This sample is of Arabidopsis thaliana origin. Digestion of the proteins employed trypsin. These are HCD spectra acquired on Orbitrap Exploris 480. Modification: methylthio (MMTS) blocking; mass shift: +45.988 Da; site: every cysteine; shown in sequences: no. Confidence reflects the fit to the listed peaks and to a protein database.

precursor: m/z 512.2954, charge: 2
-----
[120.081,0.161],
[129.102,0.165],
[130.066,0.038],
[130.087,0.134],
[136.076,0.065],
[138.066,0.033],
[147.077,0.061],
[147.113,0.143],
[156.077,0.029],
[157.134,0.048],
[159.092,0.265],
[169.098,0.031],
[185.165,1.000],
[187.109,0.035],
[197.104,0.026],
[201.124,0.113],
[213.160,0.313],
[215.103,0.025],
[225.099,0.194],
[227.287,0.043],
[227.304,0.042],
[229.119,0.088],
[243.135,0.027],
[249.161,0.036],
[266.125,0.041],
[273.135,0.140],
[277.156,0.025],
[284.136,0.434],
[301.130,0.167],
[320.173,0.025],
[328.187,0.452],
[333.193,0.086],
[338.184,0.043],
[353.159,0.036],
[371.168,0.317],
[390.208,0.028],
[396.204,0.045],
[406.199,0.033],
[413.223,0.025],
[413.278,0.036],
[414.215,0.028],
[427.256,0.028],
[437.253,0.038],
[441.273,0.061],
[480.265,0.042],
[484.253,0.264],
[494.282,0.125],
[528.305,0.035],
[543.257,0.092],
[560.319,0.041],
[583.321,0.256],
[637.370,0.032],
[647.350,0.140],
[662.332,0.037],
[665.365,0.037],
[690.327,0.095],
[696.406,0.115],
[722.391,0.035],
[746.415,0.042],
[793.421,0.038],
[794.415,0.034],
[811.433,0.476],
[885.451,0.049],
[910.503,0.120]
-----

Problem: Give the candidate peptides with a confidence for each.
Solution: IVDIVLSHQ [near certain]

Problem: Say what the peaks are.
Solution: 147.077 (y1); 284.136 (y2); 371.168 (y3); 484.253 (y4); 583.321 (y5); 696.406 (y6); 811.433 (y7); 910.503 (y8); 213.160 (b2); 328.187 (b3); 441.273 (b4); 266.125 (y2-18); 353.159 (y3-18); 793.421 (y7-18); 185.165 (a2); 413.278 (a4); 187.109 (internal-VD-28); 197.104 (internal-SH-28); 201.124 (internal-LS); 215.103 (internal-VD); 225.099 (internal-SH); 229.119 (internal-DI); 320.173 (internal-LSH-18); 338.184 (internal-LSH); 427.256 (internal-VDIV); 437.253 (internal-VLSH)